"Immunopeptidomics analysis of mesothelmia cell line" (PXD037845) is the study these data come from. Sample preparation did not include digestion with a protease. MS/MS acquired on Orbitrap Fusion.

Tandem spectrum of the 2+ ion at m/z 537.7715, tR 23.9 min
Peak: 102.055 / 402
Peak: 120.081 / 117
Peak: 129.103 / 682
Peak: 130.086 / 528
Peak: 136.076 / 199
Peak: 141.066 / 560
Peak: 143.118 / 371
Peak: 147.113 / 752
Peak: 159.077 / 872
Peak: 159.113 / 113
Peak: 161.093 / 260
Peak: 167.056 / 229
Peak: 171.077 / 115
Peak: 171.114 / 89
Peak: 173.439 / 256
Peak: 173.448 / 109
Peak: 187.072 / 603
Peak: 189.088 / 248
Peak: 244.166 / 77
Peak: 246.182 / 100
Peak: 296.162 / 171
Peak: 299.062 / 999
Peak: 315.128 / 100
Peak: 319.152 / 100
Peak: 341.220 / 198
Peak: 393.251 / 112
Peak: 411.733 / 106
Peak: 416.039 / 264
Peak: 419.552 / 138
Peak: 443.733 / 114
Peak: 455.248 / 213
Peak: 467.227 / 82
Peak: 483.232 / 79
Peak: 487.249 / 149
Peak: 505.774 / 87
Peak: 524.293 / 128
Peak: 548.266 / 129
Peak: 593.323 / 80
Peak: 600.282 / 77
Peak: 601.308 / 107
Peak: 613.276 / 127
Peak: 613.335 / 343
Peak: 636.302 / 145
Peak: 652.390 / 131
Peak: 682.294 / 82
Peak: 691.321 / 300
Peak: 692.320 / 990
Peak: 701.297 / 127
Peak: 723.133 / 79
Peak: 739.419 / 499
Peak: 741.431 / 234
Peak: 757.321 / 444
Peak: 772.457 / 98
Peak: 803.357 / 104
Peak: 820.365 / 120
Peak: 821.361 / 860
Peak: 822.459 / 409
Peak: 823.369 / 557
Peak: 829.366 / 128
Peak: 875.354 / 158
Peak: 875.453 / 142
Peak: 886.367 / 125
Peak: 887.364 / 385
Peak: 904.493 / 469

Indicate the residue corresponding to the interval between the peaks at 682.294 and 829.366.
The separation is 147.072, consistent with phenylalanine (F) at residue mass 147.068.

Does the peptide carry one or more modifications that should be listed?
Yes, it bears oxidation on M3.

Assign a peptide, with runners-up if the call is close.
TSM[+15.9949]SKMFVK
Probability correct: 0.99

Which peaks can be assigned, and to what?
147.113: y1, 246.182: y2, 393.251: y3, 524.293: y4, 652.390: y5, 739.419: y6, 443.733: y7^2, 487.249: y8^2, 189.088: b2, 682.294: b6, 829.366: b7, 129.103: y1-18, 130.086: y1-17, 822.459: y7-64, 411.733: y7-64^2, 455.248: y8-64^2, 171.077: b2-18, 161.093: a2, 505.774: precursor-64^2, 120.081: immonium F